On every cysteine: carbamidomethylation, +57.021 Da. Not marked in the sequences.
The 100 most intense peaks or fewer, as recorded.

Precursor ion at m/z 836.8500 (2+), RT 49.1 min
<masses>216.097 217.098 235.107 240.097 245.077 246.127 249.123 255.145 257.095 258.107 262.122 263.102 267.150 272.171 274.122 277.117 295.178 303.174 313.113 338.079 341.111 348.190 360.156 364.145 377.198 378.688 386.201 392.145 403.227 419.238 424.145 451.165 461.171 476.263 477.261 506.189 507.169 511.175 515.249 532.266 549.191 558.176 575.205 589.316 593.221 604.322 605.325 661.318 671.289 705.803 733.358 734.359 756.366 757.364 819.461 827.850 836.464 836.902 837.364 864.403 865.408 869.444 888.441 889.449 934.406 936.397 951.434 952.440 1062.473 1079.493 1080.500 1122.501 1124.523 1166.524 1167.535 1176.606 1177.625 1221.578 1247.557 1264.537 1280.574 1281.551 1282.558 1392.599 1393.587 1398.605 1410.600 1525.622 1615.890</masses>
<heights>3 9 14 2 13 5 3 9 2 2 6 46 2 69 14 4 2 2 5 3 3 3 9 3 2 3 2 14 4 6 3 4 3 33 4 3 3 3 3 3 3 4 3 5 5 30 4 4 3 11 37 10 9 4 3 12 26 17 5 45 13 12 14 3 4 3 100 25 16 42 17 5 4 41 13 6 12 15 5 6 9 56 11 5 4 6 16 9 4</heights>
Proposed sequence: FDEN(+0.98)SQSMEQGFPR
How sure: very strong, 99%
Chemical formula: C70H101N19O27S
Monoisotopic mass: 1671.6835 Da
Error: +1.2 ppm
Intensity explained: 70%
Bonds covered: 12 of 13
Precursor neutral mass: 1671.685 Da
Annotated peaks:
ion	m/z
internal-SQ	216.097
a2	235.107
internal-EQ-H2O	240.097
internal-DE	245.077
y2-NH3	255.145
internal-EQ	258.107
b2	263.102
y2	272.171
b3	392.145
y3	419.238
y4	476.263
y4 isotope	477.261
b4	507.169
y5	604.322
y5 isotope	605.325
y12(2+)	705.803
y6	733.358
y6 isotope	734.359
precursor-H2O(2+)	827.850
y7	864.403
y7 isotope	865.408
y8-NH3	934.406
y8	951.434
y8 isotope	952.440
y9-NH3	1062.473
y9	1079.493
y9 isotope	1080.500
y10	1166.524
y10 isotope	1167.535
y11	1281.551
y11 isotope	1282.558
y12	1410.600
y13	1525.622

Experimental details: The biological material was derived from Homo sapiens. Exosomes/extracellular vesicles isolated from AML blast culture supernatants; proteins digested and analysed by LC-MS/MS on a Q Exactive. Recorded for this sample: material: exosomes (extracellular vesicles) from AML blasts; clinical group: acute myeloid leukemia; method: LC-MS/MS, Q Exactive. The protease here was trypsin. These are HCD spectra.